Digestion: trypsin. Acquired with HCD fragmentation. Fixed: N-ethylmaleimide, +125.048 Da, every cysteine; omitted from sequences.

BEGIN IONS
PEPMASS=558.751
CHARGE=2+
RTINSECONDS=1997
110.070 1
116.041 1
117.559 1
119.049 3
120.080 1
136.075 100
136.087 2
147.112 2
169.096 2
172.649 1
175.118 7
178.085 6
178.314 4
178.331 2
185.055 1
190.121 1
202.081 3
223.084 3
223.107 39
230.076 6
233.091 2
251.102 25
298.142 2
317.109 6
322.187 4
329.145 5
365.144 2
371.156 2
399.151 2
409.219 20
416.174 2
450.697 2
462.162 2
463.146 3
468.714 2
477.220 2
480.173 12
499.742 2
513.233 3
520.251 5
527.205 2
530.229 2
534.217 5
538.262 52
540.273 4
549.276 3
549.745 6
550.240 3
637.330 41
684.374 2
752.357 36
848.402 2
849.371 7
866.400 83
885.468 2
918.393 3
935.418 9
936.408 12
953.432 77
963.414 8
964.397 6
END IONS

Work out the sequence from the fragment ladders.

The precursor at m/z 558.751 with charge 2+ has a neutral mass of 1115.487 Da.

y series, read from the C-terminus, starting from water plus a proton (19.018):
y1 175.118: +156.100 = R
y2 322.187: +147.069 = F
y3 409.219: +87.032 = S
y4 538.262: +129.043 = E
y5 637.330: +99.068 = V
y6 752.357: +115.027 = D
y7 866.400: +114.043 = N
y8 953.432: +87.032 = S
Subtracting the last y ion from MH+: 163.06 = Y

b series, N-terminal residue first, counted from a proton (1.007):
b2 251.102: +250.095 = a mass that would fit S + Y
b3 365.144: +114.042 = N
b4 480.173: +115.029 = D

For the matched peptide, YSNDVESFR, the calculated mass is 1115.488 Da.

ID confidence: near certain, 99%
Matched peaks: 175.118 is y1, 322.187 is y2, 409.219 is y3, 538.262 is y4, 637.330 is y5, 752.357 is y6, 866.400 is y7, 953.432 is y8, 477.220 is y8++, 251.102 is b2, 365.144 is b3, 480.173 is b4, 520.251 is y4-H2O, 849.371 is y7-NH3, 935.418 is y8-H2O, 936.408 is y8-NH3, 233.091 is b2-H2O, 462.162 is b4-H2O, 463.146 is b4-NH3, 223.107 is a2, 549.745 is parent-H2O++, 550.240 is parent-NH3++, 202.081 is internal SN, 230.076 is internal ND, 317.109 is internal SND, 329.145 is internal NDV, 416.174 is internal SNDV, 120.080 is Imm-F, 136.075 is Imm-Y